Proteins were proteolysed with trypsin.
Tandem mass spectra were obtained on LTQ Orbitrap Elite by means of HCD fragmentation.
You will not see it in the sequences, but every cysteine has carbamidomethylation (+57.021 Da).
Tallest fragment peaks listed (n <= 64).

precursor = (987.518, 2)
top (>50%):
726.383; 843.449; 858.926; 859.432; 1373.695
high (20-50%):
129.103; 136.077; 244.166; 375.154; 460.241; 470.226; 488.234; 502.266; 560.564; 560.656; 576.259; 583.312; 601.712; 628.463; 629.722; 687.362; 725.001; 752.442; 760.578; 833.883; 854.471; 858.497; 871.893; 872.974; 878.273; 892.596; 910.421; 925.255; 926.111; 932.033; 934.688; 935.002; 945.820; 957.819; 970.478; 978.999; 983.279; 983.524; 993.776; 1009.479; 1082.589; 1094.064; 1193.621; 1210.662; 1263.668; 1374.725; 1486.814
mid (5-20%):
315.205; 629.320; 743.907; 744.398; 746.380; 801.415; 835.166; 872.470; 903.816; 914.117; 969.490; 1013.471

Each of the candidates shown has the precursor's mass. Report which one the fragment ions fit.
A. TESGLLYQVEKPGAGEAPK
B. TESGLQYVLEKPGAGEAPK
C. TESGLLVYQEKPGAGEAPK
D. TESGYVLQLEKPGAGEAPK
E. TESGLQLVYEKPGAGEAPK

Choose A, TESGLLYQVEKPGAGEAPK. Matched b and y ions by option: 15 for A, 11 for B, 13 for C, 8 for D and 11 for E.

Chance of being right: 0.98
Fragment ions:
ion	m/z
y1-18	129.103
imm Y	136.077
y2	244.166
y3	315.205
b4	375.154
a5	460.241
b5-18	470.226
b5	488.234
b6-18	583.312
y7	629.320
y13^2	687.362
y8	726.383
y14^2	743.907
b7-18	746.380
y9	854.471
y17^2	872.470
y17^2+i	872.974
p-17^2	978.999
y10	983.524
y11	1082.589
y12-17	1193.621
y12	1210.662
y13	1373.695
y14	1486.814